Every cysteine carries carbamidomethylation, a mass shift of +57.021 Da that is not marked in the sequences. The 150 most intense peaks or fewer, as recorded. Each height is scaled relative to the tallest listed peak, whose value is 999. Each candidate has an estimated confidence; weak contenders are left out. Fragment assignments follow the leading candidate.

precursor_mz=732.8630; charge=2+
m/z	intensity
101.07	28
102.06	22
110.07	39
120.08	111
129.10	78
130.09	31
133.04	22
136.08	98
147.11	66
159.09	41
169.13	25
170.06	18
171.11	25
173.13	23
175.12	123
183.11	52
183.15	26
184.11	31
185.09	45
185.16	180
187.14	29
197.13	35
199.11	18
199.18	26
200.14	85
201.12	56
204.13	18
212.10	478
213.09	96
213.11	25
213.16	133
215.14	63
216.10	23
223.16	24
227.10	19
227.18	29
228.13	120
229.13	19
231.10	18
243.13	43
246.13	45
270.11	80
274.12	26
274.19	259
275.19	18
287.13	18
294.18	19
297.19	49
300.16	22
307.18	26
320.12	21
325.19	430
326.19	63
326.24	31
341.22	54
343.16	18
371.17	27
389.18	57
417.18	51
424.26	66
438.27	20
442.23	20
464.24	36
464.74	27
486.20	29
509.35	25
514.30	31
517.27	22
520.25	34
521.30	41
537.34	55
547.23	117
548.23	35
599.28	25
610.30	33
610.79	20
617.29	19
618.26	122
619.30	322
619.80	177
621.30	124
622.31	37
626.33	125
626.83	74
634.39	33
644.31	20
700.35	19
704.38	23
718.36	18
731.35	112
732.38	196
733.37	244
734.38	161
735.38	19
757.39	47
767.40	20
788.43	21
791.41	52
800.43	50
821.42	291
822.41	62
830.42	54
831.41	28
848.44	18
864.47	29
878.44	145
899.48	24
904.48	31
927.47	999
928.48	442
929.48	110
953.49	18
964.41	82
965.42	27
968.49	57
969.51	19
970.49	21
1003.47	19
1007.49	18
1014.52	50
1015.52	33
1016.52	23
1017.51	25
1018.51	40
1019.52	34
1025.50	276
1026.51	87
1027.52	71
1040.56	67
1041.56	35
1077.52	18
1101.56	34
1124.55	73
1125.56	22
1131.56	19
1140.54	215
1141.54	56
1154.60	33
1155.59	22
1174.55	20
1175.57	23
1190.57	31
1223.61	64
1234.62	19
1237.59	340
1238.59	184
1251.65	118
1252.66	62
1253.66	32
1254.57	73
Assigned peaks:
101.07  a2
120.08  immonium F
169.13  int(VP-28)
173.13  int(SI-28)
175.12  y1
183.11  int(SI-18)
185.09  int(PD-28)
187.14  int(IT-28)
197.13  int(VP)
200.14  a3
201.12  int(SI)
213.09  int(PD)
215.14  int(IT)
228.13  b3
270.11  int(PDG)
274.19  y2
275.19  y2 13C
297.19  a4
307.18  b4-18
320.12  int(DGF)
325.19  b4
326.19  b4 13C
417.18  int(PDGF)
520.25  y4
610.30  y11-18^2
610.79  y11-18^2 13C
617.29  int(PDGFSI)
619.30  y11^2
619.80  y11^2 13C
621.30  y5
622.31  y5 13C
644.31  b7
821.42  y7
968.49  y8
1025.50  y9
1026.51  y9 13C
1027.52  y9 13C2
1140.54  y10
1141.54  y10 13C
1237.59  y11
1238.59  y11 13C
Candidate peptides:
* AGVPDGFSITMDVR | 99%
Formula: C63H101N17O21S
Matched intensity: 38%
Backbone bonds with an ion: 9 of 13
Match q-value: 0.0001
Residues whose order the peaks leave open: A1-V3, S8-I9, M11-D12
Looks chimeric with: VLPNLPVIAPCDR (2+, m/z 732.41): b2 213.16, b4 424.26, b5 537.34, y4 547.23, y5 618.26, b6 634.39, y6 731.35, y7 830.42, y8 927.47, y9 1040.56, y10 1154.60, y11 1251.65

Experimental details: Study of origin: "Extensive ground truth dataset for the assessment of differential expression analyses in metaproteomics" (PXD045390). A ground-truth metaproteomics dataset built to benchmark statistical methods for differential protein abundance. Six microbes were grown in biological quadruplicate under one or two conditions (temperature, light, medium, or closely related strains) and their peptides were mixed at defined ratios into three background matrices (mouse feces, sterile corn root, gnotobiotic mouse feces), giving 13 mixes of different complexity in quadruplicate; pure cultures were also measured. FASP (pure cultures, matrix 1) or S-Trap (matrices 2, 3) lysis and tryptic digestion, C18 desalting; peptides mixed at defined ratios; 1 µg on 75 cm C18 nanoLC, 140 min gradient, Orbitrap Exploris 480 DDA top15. Digestion: trypsin. The instrument was Orbitrap Exploris 480, and the fragmentation method was HCD.